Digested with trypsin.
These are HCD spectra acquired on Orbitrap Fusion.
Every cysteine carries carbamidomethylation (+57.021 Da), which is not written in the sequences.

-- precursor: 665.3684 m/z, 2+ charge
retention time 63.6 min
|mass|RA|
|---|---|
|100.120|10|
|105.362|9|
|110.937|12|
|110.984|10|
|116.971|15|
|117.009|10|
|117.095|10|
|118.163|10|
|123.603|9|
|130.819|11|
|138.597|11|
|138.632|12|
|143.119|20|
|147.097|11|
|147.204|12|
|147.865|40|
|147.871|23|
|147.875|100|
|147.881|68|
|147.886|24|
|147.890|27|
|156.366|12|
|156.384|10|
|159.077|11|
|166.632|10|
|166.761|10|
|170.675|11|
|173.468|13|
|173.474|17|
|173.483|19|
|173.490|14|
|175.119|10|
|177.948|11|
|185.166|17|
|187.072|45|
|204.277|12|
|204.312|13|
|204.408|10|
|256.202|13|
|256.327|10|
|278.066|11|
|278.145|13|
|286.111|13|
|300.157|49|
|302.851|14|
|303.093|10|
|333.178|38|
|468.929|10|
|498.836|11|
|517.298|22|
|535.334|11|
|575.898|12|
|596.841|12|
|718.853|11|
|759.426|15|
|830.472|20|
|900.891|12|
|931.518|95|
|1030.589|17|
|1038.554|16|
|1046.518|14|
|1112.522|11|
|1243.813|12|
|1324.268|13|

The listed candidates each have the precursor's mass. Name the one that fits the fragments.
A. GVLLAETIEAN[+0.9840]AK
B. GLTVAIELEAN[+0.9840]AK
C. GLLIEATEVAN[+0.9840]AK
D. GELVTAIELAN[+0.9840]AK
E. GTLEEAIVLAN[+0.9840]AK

D fits best. Matched fragment ions of the b and y series: 1 for A, 1 for B, 2 for C, 8 for D and 3 for E.

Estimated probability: 0.90
Fragment annotation:
333.18,y_3
517.30,y_5
759.43,y_7
830.47,y_8
931.52,y_9
1030.59,y_10
187.07,b_2
300.16,b_3
159.08,a_2